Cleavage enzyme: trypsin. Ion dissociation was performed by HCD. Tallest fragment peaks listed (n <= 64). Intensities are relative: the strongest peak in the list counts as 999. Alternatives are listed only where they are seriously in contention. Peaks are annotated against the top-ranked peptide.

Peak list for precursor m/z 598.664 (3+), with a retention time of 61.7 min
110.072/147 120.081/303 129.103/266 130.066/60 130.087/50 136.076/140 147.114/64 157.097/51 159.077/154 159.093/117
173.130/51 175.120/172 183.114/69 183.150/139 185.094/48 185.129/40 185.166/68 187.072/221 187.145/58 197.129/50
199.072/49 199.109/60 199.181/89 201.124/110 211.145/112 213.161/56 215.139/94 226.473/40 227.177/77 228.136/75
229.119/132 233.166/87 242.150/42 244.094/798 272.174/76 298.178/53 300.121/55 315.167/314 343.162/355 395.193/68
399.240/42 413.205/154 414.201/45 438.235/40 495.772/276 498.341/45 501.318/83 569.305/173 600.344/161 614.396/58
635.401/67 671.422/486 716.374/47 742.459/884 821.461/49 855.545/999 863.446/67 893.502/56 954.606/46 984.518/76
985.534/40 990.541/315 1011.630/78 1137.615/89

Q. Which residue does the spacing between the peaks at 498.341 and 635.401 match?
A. The residue matching the gap of 137.060 is histidine (H), residue mass 137.059.

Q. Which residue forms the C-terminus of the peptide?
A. The residue is arginine (R).

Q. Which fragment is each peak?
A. imm(H) = 110.072, imm(F) = 120.081, y1 = 175.120, a2 = 201.124, b2 = 229.119, y2 = 272.174, b4-H2O = 413.205, y7-H2O^2 = 438.235, y8^2 = 495.772, y4 = 498.341, y9^2 = 569.305, y5 = 635.401, y8 = 990.541, y9 = 1137.615

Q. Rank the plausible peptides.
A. LDTTIIFPEEHLLPR - 99%
Probable co-eluting peptide: DAGVIAGLNVLR (2+), giving b2 = 187.072, b3 = 244.094, b4 = 343.162, y4 = 501.318, y5 = 614.396, y6 = 671.422, y7 = 742.459, y8 = 855.545, y10 = 1011.630